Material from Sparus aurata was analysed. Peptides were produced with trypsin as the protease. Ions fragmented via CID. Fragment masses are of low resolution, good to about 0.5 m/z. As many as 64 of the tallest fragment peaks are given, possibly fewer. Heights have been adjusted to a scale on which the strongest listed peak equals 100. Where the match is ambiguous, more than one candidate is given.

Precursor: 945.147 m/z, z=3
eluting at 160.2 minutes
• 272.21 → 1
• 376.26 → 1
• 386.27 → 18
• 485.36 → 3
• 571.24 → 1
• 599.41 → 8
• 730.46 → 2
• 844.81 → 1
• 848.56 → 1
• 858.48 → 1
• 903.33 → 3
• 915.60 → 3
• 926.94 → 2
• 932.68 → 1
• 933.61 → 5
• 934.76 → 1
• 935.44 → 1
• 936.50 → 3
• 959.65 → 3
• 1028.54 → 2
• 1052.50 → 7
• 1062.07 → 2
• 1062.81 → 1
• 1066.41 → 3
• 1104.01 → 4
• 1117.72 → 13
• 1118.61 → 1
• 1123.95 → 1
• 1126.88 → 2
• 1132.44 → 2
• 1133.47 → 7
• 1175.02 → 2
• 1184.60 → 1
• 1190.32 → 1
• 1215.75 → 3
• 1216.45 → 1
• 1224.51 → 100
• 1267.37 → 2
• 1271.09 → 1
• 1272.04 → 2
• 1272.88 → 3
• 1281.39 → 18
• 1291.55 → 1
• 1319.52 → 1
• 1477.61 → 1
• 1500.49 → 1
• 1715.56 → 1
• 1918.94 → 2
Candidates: {"(+229.16)-NLDLYDVQTSVNDVINAMNVNPR": "99%"}
Modified residues: a TMT 6/10/11-plex tag on the N-terminus
Formula: C118[13C]4H198N33[15N]O41S
Calculated mass: 2832.4279 Da
Share of listed intensity explained: 75%
Source protein: Mitochondria-eating protein (SPATA18, A0A671YB77)
Location: 339-361
Taxon: Sparus aurata
Order taken from the database: N1-Y5, D6-V14, N16-A17, P22-R23
Peak labels:
mz,ion
272.21,y2
386.27,y3
485.36,y4
599.41,y5
730.46,y6
848.56,b5
903.33,b14++
915.60,y8
1052.50,b17++
1117.72,b18++
1215.75,b20-H2O++
1224.51,b20++
1272.88,b21-H2O++
1281.39,b21++
1918.94,b15